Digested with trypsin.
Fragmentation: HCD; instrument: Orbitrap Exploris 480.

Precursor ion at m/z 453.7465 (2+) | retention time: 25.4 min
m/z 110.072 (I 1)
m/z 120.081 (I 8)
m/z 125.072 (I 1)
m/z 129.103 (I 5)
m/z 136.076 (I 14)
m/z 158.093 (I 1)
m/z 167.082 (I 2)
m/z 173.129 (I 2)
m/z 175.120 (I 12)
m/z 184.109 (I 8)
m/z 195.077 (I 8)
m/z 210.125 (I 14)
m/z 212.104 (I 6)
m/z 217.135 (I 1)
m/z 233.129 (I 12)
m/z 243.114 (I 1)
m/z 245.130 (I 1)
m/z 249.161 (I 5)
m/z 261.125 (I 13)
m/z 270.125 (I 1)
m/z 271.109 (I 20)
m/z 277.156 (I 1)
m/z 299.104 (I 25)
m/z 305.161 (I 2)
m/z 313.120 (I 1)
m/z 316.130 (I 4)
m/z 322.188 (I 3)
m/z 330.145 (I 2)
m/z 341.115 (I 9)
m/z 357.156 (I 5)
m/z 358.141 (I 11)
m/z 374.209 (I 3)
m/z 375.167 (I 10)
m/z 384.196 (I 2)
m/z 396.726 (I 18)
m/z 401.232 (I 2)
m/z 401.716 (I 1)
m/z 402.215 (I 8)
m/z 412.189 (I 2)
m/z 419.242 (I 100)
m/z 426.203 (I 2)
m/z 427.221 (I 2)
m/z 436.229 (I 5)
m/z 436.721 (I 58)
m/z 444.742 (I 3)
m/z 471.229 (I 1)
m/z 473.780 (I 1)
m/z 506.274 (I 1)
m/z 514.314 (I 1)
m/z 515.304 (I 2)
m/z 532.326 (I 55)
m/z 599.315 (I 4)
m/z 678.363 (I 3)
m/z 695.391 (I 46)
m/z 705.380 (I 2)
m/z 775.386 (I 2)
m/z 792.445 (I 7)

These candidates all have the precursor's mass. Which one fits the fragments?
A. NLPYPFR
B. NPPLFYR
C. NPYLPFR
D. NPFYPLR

Choice C (NPYLPFR). Count of matched b and y ions: 5 for A, 5 for B, 9 for C and 5 for D.

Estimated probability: 0.99
Fragment assignments: 175.120: y1; 322.188: y2; 419.242: y3; 532.326: y4; 695.391: y5; 792.445: y6; 396.726: y6++; 212.104: b2; 375.167: b3; 158.093: y1-NH3; 305.161: y2-NH3; 401.232: y3-H2O; 402.215: y3-NH3; 514.314: y4-H2O; 515.304: y4-NH3; 678.363: y5-NH3; 195.077: b2-NH3; 357.156: b3-H2O; 358.141: b3-NH3; 471.229: b4-NH3; 184.109: a2; 444.742: precursor-H2O++; 217.135: internal-PF-CO; 233.129: internal-PY-CO; 245.130: internal-PF; 249.161: internal-YL-CO; 261.125: internal-PY; 277.156: internal-YL; 374.209: internal-PYL; 120.081: imm. F; 136.076: imm. Y